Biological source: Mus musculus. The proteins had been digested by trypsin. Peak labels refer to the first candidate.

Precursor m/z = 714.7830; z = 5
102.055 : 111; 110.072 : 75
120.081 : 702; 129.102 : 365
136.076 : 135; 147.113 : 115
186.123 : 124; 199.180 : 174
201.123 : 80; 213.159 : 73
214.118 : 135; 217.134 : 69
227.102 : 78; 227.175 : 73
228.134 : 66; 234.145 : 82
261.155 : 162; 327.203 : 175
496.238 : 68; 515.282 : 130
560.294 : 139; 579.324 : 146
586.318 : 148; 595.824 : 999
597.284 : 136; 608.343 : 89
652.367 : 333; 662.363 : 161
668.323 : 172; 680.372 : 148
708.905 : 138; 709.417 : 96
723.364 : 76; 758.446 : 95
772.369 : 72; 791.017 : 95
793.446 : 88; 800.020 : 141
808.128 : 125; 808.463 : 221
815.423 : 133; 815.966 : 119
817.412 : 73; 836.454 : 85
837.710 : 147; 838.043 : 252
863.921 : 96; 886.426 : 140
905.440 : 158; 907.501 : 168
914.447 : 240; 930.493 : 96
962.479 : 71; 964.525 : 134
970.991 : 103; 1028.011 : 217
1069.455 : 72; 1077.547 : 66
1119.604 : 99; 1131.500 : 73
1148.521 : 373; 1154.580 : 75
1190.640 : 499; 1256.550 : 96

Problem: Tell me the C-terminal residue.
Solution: That is lysine (K).

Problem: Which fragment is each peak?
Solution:
147.113	y(1) +K
261.155	y(2) +N
608.343	y(5) +SFI
723.364	y(6) +D
836.454	y(7) +L
1190.640	y(10) +PEK
595.824	y(10)^2+
652.367	y(11)^2+ +I
708.905	y(12)^2+ +I
758.446	y(13)^2+ +V
808.128	y(21)^3+
515.282	b(5)
586.318	b(6) +A
886.426	b(9) +EGN
1148.521	b(11) +FD
863.921	b(16)^2+
914.447	b(17)^2+ +T
970.991	b(18)^2+ +L
1028.011	b(19)^2+ +N
1077.547	b(20)^2+ +V
129.102	y(1)-H2O
1131.500	b(11)-NH3
905.440	b(17)-H2O^2+
962.479	b(18)-NH3^2+
186.123	int NV-CO
199.180	int II-CO
201.123	int TV
213.159	int VI
214.118	int NV
227.102	int PE
227.175	int II
228.134	int LN
327.203	int LNV
579.324	int PRPVE
680.372	int PRPVET
102.055	imm(E)
120.081	imm(F)
808.463	y(21)^3+ iso1

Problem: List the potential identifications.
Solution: KATVDAEGNFDPRPVETLNVIIPEKLDSFINK
Est. probability: 99%
Runners-up: none

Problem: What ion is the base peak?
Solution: What appears at m/z 595.824 is y(10)^2+, namely the last 10 residues (PEKLDSFINK), charge 2+.

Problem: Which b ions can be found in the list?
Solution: b5, b6, b9, b11, b16, b17, b18, b19 and b20.

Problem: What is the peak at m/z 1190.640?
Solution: The peak at m/z 1190.640 is assigned to y(10), which represents the last 10 residues (PEKLDSFINK), charge 1+.